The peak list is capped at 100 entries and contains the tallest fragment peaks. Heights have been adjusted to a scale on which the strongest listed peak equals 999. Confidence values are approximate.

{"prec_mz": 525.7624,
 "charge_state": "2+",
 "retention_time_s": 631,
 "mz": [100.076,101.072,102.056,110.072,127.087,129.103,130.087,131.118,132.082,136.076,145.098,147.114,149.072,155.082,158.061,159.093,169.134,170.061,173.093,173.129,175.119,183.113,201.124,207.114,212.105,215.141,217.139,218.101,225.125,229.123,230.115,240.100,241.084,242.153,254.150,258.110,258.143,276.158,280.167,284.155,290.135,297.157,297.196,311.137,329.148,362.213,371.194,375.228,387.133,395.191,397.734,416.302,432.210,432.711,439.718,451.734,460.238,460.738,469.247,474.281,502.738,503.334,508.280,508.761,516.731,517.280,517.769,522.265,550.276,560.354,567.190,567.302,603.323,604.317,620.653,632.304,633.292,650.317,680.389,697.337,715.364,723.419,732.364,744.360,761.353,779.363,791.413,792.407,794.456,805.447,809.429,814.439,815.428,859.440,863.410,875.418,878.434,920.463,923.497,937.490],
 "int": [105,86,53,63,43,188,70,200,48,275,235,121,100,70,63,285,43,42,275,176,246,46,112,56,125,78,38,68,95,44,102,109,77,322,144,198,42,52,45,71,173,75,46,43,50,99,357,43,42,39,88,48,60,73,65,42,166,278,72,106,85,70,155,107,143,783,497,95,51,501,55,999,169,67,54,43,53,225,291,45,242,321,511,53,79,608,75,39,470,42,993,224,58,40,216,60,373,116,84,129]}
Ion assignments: 101.07 imm. Q, 102.06 imm. E, 129.10 y1-H2O, 130.09 y1-NH3, 145.10 a2, 147.11 y1, 155.08 b2-H2O, 173.09 b2, 254.15 b3-H2O, 258.14 y2-H2O, 276.16 y2, 375.23 y3, 439.72 y7^2, 522.27 y4, 632.30 y5-H2O, 633.29 y5-NH3, 650.32 y5, 715.36 y6-CH4SO, 761.35 y6-H2O, 779.36 y6, 814.44 y7-CH4SO, 878.43 y7
Proposed peptide: ATVEQM(+15.99)VEK
Certainty: 0.99
Chemical formula: C43H75N11O17S
Intensity explained: 21%
Backbone bonds with an ion: 7 of 8
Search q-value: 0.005
From protein: ATP-dependent Clp protease ATP-binding subunit ClpC (SAMN02745219_02750, A0A1M6JZ95)
Precursor neutral mass: 1049.510 Da
Stretches of unproven order: A1-T2
Likely interfering peptide: QEAYGSLKR (2+), giving 175.12 y1, 258.11 b2, 329.15 b3, 416.30 y3, 503.33 y4, 560.35 y5, 723.42 y6, 794.46 y7, 923.50 y8

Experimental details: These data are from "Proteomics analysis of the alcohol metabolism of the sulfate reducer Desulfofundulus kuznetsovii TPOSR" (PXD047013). The biological material was derived from Desulfofundulus sp. TPOSR. Recorded for this sample: strain: TPOSR (DSM 110707); genome: GCF_011393055.1; material: cells; treatment: lactate (20 mM) as electron donor; time: mid-exponential phase. Protease: trypsin. Acquisition details: instrument Orbitrap Exploris 480, fragmentation HCD.